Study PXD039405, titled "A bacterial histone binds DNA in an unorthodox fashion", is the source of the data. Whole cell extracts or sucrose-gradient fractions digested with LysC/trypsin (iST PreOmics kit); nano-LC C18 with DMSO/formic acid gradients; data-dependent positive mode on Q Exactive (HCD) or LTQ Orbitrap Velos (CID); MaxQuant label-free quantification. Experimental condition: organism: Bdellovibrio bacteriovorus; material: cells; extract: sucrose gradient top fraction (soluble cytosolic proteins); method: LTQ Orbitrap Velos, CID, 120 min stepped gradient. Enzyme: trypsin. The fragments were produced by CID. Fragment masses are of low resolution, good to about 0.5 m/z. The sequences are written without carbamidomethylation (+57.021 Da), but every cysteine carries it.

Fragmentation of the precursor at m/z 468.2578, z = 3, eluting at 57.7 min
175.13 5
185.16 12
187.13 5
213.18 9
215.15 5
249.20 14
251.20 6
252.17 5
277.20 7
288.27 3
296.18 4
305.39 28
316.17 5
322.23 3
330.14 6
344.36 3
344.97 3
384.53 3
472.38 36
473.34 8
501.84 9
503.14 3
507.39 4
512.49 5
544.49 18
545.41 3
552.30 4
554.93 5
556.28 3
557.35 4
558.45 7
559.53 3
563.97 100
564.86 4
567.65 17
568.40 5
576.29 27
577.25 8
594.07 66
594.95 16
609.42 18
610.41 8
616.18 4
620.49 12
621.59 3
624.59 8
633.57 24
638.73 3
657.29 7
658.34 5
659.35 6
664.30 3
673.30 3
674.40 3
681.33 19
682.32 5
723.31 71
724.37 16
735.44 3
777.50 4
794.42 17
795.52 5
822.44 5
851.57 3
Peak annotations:
  175.13 y1 +R
  288.27 y2 +L
  472.38 y4 +AL
  609.42 y5 +H
  851.57 y7 +EL
  512.49 y9^2+ +TA
  576.29 y10^2+ +Q
  633.57 y11^2+ +N
  552.30 b5
  681.33 b6 +E
  794.42 b7 +L
  501.84 b9^2+ +HA
  567.65 y10-H2O^2+
  305.39 y5^2+ or b8-H2O^3+
  473.34 y4 iso1
  610.41 y5 iso1
  682.32 b6 iso1
  795.52 b7 iso1
Assignment: HNQTAELHALLR, 99%
PTMs: none
Chemical formula: C60H99N21O18
Mass error: +2.8 ppm
Explained intensity: 33%
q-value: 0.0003
Protein's organism: Bdellovibrio bacteriovorus
Neutral mass: 1401.752 Da